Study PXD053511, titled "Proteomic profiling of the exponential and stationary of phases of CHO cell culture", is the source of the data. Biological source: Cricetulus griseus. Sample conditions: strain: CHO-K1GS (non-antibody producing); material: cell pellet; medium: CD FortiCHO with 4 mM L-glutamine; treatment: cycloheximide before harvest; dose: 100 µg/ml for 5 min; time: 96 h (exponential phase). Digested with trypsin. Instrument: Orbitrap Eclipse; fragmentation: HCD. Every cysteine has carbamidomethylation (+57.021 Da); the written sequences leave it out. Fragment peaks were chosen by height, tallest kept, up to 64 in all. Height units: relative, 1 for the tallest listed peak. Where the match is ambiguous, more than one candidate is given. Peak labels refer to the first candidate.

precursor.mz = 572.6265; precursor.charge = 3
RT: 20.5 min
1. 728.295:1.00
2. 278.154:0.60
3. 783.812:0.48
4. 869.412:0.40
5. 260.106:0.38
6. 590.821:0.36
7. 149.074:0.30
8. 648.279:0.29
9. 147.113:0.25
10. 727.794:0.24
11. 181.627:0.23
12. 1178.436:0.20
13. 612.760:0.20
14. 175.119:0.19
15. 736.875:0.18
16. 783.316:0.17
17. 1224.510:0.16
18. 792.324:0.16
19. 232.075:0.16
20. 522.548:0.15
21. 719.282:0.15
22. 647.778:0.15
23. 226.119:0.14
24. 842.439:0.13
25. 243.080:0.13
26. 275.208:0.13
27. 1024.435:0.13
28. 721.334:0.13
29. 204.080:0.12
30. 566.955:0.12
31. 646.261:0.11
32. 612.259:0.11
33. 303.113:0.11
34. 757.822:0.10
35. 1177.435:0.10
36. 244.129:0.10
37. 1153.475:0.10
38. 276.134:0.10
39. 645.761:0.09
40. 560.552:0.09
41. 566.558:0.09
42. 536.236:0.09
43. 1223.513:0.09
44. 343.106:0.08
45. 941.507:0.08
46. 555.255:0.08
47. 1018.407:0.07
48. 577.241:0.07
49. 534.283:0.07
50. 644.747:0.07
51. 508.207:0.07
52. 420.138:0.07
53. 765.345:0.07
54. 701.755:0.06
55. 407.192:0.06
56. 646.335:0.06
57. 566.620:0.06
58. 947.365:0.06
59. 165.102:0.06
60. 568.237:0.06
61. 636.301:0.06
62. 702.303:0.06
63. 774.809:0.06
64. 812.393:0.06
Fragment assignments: 260.106 -> b4-NH3^2, 590.821 -> y11^2, 147.113 -> y1, 736.875 -> y13^2, 226.119 -> b2-H2O, 842.439 -> y7, 275.208 -> y2, 721.334 -> b13^2, 566.955 -> precursor-NH3^3, 244.129 -> b2, 536.236 -> b4, 941.507 -> y8, 534.283 -> y14^3, 407.192 -> b3, 646.335 -> y12-H2O^2, 566.620 -> precursor-H2O^3
ID: DKYEPAAVSEHVDKK (prob. 99%)
Monoisotopic mass: 1714.8526 Da
Precursor error: +2.9 ppm
Bonds covered: 8 of 14
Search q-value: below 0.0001
Protein: Sodium/potassium-transporting ATPase subunit alpha (H671_1g1941, A0A061IKK9)
Location: 28-42
Measured neutral mass: 1714.858 Da
Probable second peptide in the scan: MQCAAEEEEKDDMK, 3+, precursor 571.90. Ions: 278.154 -> y2, 420.138 -> b3, 508.207 -> y4, 636.301 -> y5, 765.345 -> y6, 1223.513 -> y10